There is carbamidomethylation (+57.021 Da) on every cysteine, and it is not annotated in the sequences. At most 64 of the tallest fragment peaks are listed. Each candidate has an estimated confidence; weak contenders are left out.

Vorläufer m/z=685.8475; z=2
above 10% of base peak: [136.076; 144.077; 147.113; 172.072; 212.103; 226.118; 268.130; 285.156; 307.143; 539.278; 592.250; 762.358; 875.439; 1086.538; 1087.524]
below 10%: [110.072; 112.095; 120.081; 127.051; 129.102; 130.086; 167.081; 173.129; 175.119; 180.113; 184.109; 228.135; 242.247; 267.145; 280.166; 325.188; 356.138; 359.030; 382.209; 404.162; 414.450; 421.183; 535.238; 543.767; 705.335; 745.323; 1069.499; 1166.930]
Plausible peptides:
- NGLPNIGIGNNCK 0.99
Formula: C56H95N19O19S; Calculated mass: 1369.6772 Da; Precursor mass error: +2.3 ppm; Intensity explained: 78%; Cleavages seen: 11 of 12; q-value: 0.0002; Protein: Glucose-1-phosphate adenylyltransferase (glgC, S6A0Z5); Protein positions: 371-383; Precursor neutral mass: 1369.680 Da; Order not shown by the fragments: N1-G2
Fragment ions: 129.102 is y1-H2O, 130.086 is y1-NH3, 144.077 is a2, 147.113 is y1, 172.072 is b2, 184.109 is int. PN-CO, 212.103 is int. PN, 228.135 is int. NI, 267.145 is b3-H2O, 268.130 is b3-NH3, 285.156 is b3, 307.143 is y2, 325.188 is int. LPN, 382.209 is b4, 404.162 is y3-NH3, 421.183 is y3, 535.238 is y4, 543.767 is y10^2, 592.250 is y5, 705.335 is y6, 745.323 is y7-NH3, 762.358 is y7, 875.439 is y8, 1069.499 is y10-NH3, 1086.538 is y10

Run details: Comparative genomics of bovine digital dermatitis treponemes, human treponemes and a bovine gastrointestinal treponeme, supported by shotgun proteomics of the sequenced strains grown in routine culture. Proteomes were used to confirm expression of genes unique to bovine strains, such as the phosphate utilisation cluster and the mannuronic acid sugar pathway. The sample: organism: Treponema pedis; material: cell pellet. The proteins were cleaved with trypsin. Acquired on Q Exactive.